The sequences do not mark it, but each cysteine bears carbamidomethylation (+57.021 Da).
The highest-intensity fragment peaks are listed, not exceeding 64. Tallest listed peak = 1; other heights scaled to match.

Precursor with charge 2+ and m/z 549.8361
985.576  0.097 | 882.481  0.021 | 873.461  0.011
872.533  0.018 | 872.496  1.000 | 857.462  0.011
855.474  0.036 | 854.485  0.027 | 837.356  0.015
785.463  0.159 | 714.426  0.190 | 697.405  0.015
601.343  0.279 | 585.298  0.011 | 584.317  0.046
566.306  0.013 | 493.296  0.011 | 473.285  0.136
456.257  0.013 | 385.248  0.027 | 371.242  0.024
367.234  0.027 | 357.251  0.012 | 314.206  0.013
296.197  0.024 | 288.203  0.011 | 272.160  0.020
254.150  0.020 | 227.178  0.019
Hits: {"IISALQGQIR": 0.55, "IIASLQGQIR": 0.20}
Two adjacent residues could be the other way round.
Ions assigned, taking the likeliest candidate:
- 227.178: b2
- 254.150: internal ISA-H2O
- 272.160: internal ISA
- 288.203: y2
- 296.197: b3-H2O
- 314.206: b3
- 357.251: a4
- 367.234: b4-H2O
- 385.248: b4
- 456.257: y4-NH3
- 473.285: y4
- 493.296: y9²⁺
- 584.317: y5-NH3
- 601.343: y5
- 697.405: y6-NH3
- 714.426: y6
- 785.463: y7
- 854.485: y8-H2O
- 855.474: y8-NH3
- 872.496: y8
- 985.576: y9

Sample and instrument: Origin (species): Adineta vaga. Recorded for this sample: material: whole animal soluble protein extract. Protein cleavage by trypsin. The peptides were measured on timsTOF Pro.